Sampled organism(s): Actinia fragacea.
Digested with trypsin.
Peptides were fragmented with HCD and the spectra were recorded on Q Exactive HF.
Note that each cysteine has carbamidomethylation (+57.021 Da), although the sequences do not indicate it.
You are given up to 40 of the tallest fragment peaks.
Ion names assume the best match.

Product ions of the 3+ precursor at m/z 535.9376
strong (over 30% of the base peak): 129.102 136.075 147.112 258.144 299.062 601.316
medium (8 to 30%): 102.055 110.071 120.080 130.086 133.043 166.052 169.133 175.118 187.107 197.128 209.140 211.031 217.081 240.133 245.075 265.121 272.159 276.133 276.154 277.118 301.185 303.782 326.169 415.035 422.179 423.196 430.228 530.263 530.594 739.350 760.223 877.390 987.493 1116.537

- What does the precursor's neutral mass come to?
  (m/z − 1.00728) × 3 = 1604.791 Da.

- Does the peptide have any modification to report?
  No modifications to list.

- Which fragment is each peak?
  147.112	y1 +K
276.154	y2 +E
601.316	y5 +PVE
987.493	y8 +EEK
1116.537	y9 +E
739.350	y12(2+) +DVF
877.390	b7
129.102	y1-H2O
130.086	y1-NH3
258.144	y2-H2O
326.169	b3-NH3
530.263	precursor-NH3(3+)
102.055	Imm-E
120.080	Imm-F
530.594	precursor-NH3(3+) isotope

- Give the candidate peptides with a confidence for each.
  KDVFEEEKPVEEK (99%)

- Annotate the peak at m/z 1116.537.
  m/z 1116.537: y9, the last 9 residues (EEEKPVEEK), charge 1+.